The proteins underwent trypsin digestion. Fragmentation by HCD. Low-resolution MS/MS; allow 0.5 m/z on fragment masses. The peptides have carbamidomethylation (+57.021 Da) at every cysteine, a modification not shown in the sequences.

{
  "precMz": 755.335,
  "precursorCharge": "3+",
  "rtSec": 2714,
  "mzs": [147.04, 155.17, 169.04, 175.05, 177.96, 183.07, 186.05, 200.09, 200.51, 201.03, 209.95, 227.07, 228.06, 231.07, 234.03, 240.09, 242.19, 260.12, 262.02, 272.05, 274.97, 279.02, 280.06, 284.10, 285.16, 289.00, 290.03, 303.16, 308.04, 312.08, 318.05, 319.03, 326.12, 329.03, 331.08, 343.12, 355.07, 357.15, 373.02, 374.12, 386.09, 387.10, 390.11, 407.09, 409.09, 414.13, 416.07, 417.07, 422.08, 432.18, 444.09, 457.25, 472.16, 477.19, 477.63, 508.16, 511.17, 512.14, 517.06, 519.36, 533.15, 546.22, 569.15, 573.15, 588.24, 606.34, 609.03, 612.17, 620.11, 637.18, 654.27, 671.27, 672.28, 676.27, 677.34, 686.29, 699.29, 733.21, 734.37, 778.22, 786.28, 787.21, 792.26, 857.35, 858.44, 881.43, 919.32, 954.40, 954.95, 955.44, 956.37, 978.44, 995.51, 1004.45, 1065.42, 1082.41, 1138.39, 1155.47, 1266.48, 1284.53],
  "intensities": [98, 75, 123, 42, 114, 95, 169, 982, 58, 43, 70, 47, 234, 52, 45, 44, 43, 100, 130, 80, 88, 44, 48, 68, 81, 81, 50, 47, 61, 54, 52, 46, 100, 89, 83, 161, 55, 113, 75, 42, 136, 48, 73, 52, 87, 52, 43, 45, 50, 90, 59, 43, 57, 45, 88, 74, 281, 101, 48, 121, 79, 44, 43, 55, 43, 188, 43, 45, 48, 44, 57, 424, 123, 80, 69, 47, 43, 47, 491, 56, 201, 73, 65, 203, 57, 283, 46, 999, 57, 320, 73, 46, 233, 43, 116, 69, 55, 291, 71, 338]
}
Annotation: [(169.04, "b2-NH3"), (175.05, "y1"), (186.05, "b2"), (228.06, "y2-H2O"), (285.16, "b3"), (326.12, "y3-NH3"), (343.12, "y3"), (386.09, "b4"), (387.10, "b4 isotope"), (414.13, "y4"), (477.63, "y9 2+"), (511.17, "y5"), (512.14, "y5 isotope"), (546.22, "b5"), (654.27, "y6-NH3"), (671.27, "y6"), (676.27, "b6-NH3"), (786.28, "y7"), (787.21, "y7 isotope"), (792.26, "b7"), (857.35, "y8"), (858.44, "y8 isotope"), (954.40, "y9"), (1004.45, "b9-H2O"), (1065.42, "y10-NH3"), (1082.41, "y10")]
Candidate: GQVTCFVETCQPADCPAPAR [firm]
Modified residues: only the fixed ones; Elemental formula: C93H146N28O32S3; Share of listed intensity explained: 36%; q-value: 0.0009